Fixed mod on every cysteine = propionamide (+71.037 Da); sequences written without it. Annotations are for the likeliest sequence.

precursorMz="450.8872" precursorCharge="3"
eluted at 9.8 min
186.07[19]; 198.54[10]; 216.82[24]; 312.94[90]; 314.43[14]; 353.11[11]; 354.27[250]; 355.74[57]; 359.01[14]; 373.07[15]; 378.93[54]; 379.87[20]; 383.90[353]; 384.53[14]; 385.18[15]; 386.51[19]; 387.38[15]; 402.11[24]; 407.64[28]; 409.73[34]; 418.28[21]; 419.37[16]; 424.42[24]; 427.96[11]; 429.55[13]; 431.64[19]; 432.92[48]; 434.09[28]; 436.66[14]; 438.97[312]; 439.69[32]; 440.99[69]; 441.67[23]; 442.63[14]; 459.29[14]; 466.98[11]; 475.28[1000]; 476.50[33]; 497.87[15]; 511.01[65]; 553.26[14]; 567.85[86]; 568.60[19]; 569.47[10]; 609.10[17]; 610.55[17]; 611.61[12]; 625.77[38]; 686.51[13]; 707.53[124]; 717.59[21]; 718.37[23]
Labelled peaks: {"707.53": "y7", "354.27": "y7²⁺", "418.28": "y8²⁺", "475.28": "y10²⁺", "511.01": "y11²⁺", "567.85": "y12²⁺", "402.11": "b4", "312.94": "b3-H2O"}
Best candidate: ESNAGGQPGGHLAR (confident)
Chemical formula: C54H87N21O20 | Intensity explained: 51% | Protein: Aldehyde ferredoxin oxidoreductase C-terminal domain-containing protein (Defa_04250, A0ABQ0E5E6) | Location: 85-98 | Measured neutral mass: 1349.640 Da | Order taken from the database: E1-S2, P8-R14

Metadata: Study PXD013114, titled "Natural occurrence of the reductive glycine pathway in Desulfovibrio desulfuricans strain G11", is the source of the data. Sample source (organism): Desulfovibrio falkowii. Sample conditions: strain: G11 (DSM 7057); material: cells; medium: heterotrophic (acetate/H2/CO2/sulphate); time: late exponential phase. Cleaved with trypsin. Instrument: LTQ Orbitrap; fragmentation: CID. The fragment scans are low resolution (about ±0.5 m/z).